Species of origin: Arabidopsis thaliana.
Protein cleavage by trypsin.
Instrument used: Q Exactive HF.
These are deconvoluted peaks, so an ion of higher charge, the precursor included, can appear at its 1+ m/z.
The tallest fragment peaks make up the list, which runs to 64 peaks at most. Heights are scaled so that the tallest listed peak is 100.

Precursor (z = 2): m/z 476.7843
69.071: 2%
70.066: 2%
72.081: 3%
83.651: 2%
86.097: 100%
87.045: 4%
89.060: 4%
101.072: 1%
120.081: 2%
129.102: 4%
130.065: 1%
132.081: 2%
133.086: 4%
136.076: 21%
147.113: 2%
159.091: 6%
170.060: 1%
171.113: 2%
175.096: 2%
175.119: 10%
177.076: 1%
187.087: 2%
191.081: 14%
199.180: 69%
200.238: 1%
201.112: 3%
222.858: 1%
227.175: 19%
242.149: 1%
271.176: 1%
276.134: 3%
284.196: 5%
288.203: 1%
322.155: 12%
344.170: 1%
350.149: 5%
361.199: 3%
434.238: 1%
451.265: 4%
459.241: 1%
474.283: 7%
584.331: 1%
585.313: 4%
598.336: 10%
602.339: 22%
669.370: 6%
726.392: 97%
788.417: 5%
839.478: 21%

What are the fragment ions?
y1 175.119
y2 288.203
y3 451.265
y4 598.336
y5 669.370
y6 726.392
y7 839.478
b2 227.175
b3 284.196
y2-17 271.176
y3-17 434.238
a2 199.180
LG internal 171.113
LGA internal 242.149
GAF internal 276.134
Imm-L/I 86.097
Imm-F 120.081
Imm-Y 136.076

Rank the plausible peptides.
ILGAFYLR, probability 99%